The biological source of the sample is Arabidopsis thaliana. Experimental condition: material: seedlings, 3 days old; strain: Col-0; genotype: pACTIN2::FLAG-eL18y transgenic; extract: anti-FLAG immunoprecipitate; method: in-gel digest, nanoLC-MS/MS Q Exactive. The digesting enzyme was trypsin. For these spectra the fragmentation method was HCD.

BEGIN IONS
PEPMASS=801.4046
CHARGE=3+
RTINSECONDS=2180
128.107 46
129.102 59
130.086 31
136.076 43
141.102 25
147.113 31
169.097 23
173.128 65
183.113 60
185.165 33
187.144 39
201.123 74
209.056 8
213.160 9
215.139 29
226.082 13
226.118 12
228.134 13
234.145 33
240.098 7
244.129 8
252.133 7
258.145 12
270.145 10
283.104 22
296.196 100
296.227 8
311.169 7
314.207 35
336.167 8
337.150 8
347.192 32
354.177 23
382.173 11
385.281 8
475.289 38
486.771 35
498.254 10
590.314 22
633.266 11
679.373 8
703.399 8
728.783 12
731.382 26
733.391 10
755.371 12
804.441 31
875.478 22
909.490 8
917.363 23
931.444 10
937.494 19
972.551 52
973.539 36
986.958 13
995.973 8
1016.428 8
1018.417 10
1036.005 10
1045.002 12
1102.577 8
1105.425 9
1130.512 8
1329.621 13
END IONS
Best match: VTIVQSSTVYNDTPATIDKAEK and a sodium ion in place of a proton (+21.982 Da), position not fixed by the fragments, probability 0.70; or VTIVQSSTVYNDTPATLDKAEK plus a sodium ion in place of a proton (+21.982 Da), site not determined, probability 0.15
I/L variants: identical fragment masses.
Neutral mass: 2401.192 Da
Peak labels (top candidate):
- 129.10: y1-H2O
- 130.09: y1-NH3
- 136.08: imm(Y)
- 141.10: int(PA-CO)
- 147.11: y1
- 169.10: int(PA)
- 173.13: a2
- 183.11: b2-H2O
- 185.17: int(IV-CO)
- 187.14: int(TI-CO)
- 201.12: b2
- 213.16: int(IV)
- 215.14: int(TI)
- 228.13: int(VQ)
- 244.13: int(DK)
- 252.13: int(TPA-H2O)
- 258.15: y2-H2O
- 270.15: int(TPA)
- 296.20: b3-H2O
- 314.21: b3
- 347.19: y3
- 475.29: y4
- 486.77: y9^2
- 498.25: int(PATID)
- 590.31: y5
- 703.40: y6
- 804.44: y7
- 875.48: y8
- 931.44: y17^2
- 986.96: y18-NH3^2
- 1036.01: y19-H2O^2
- 1045.00: y19^2
- 1329.62: b12